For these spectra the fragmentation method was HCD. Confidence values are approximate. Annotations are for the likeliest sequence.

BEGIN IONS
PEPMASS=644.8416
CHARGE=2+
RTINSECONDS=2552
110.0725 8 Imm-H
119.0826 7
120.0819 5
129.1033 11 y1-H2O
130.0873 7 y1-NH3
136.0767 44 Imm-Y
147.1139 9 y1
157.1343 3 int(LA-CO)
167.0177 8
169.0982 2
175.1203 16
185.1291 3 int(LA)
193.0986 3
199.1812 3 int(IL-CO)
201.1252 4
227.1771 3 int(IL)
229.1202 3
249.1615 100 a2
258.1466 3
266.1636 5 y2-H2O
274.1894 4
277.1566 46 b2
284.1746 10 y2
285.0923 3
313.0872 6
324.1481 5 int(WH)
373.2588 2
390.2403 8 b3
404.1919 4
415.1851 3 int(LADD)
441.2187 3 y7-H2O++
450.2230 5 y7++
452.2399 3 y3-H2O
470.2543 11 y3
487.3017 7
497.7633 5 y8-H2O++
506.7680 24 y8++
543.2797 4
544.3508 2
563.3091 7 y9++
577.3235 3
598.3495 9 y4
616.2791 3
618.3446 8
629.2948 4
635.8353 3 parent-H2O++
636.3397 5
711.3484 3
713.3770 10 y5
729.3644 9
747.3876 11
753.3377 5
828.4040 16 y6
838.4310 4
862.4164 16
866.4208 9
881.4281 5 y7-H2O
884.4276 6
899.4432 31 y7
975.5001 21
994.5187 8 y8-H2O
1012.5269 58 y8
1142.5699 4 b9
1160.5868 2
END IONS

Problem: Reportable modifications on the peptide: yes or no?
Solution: The answer is no.

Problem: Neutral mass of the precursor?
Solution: 1287.669 Da. Working: subtract the proton mass 1.00728 from the m/z, then multiply by 2.

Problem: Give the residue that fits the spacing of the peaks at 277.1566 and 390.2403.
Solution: The observed gap, 113.0837, agrees with the residue mass of leucine or isoleucine (L/I), 113.0841.

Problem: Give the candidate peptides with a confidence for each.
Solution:
1. YILADDKWHK 99%

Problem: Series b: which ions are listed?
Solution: b2, b3 and b9.

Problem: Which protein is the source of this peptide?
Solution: Protein kinase C-binding protein NELL2 (NELL2, Q99435), residues 143 to 152.

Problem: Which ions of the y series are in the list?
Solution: y1, y2, y3, y4, y5, y6, y7, y8 and y9.